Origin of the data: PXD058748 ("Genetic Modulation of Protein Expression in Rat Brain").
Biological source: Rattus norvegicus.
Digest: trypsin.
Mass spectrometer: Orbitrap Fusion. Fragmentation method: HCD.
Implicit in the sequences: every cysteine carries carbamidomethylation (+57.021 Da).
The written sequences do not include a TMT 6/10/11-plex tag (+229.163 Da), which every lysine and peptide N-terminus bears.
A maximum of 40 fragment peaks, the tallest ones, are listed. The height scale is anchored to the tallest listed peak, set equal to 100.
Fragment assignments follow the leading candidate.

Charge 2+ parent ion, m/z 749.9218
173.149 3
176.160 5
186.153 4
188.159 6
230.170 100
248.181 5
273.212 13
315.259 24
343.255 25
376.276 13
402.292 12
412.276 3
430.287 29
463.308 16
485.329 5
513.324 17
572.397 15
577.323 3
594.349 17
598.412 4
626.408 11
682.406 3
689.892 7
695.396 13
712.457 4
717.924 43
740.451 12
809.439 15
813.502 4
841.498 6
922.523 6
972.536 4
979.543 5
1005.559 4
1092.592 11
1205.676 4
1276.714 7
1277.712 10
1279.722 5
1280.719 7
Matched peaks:
- 376.276: y1 +K
- 463.308: y2 +S
- 594.349: y3 +M
- 695.396: y4 +T
- 809.439: y5 +N
- 922.523: y6 +I
- 343.255: b1 +L
- 430.287: b2 +S
- 577.323: b3 +M[Oxidation]
- 1005.559: y7-64
- 1092.592: y8-64
- 412.276: b2-18
- 513.324: b3-64
- 626.408: b4-64
- 740.451: b5-64
- 841.498: b6-64
- 972.536: b7-64
- 315.259: a1
- 402.292: a2
- 717.924: parent-64^2
- 230.170: intact tag
ID: LSM[Oxidation]INTMSK, probability 99%
Elemental formula: C58[13C]8H117N13[15N]2O19S2
Theoretical neutral mass: 1497.8301 Da
Error: -0.7 ppm
Backbone bonds with an ion: 8 of 8
Measured neutral mass: 1497.829 Da